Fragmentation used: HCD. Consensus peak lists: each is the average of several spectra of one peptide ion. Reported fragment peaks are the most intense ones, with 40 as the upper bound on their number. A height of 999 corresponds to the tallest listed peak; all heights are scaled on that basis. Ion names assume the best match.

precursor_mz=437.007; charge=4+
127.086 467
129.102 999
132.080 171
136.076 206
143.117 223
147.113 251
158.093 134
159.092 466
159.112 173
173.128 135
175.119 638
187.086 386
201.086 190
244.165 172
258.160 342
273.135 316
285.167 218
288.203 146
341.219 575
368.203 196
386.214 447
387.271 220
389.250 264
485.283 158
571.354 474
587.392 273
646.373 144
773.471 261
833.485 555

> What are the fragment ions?
y1 +R	175.12
y2 +L	288.20
y3 +T	389.25
y7	833.49
b2 +RQ	285.17
b3 +T	386.21
b4 +V	485.28
y1-NH3	158.09
b3-H2O	368.20

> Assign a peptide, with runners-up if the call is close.
- RQTVEAVKPLSFTLR (confidence 0.99)

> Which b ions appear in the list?
b2, b3 and b4.